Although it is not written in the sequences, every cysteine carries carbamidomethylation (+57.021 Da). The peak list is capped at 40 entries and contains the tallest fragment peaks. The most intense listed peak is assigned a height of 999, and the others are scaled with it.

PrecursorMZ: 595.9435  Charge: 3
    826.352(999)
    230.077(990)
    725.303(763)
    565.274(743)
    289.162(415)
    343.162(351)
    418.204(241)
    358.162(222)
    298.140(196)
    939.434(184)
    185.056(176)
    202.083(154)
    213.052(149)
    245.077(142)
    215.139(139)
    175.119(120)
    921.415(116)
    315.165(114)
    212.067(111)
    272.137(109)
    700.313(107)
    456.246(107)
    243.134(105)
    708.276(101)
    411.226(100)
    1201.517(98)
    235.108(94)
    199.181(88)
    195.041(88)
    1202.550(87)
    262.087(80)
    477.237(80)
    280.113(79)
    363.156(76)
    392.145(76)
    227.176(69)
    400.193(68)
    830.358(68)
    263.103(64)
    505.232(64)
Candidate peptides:
1) DNILEDFLTCFENR | secure
Molecular formula: C77H116N20O27S
Mass error: +2.6 ppm
Matched intensity: 88%
Bonds covered: 11 of 13
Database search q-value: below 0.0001
Neutral mass: 1784.809 Da
Fragment assignments:
    826.352(999) <y6>
    230.077(990) <b2>
    725.303(763) <y5>
    565.274(743) <y4>
    289.162(415) <y2>
    343.162(351) <b3>
    418.204(241) <y3>
    358.162(222) <internal-LED>
    298.140(196) <?>
    939.434(184) <y7>
    185.056(176) <?>
    202.083(154) <a2>
    213.052(149) <b2-NH3>
    245.077(142) <internal-ED>
    215.139(139) <internal-LT>
    175.119(120) <y1>
    921.415(116) <?>
    315.165(114) <a3>
    212.067(111) <b2-H2O>
    272.137(109) <y2-NH3>
    700.313(107) <b6>
    456.246(107) <b4>
    243.134(105) <internal-LE>
    708.276(101) <y5-NH3>
    411.226(100) <?>
    1201.517(98) <?>
    235.108(94) <internal-DF-CO>
    199.181(88) <internal-IL-CO>
    195.041(88) <?>
    1202.550(87) <?>
    262.087(80) <internal-TC>
    477.237(80) <internal-DFLT>
    280.113(79) <?>
    363.156(76) <y5 2+>
    392.145(76) <internal-EDF>
    227.176(69) <internal-IL>
    400.193(68) <y3-H2O>
    830.358(68) <b7-NH3>
    263.103(64) <internal-DF>
    505.232(64) <internal-LEDF>

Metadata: Enzyme used for proteolysis: trypsin. Fragmentation was carried out by HCD.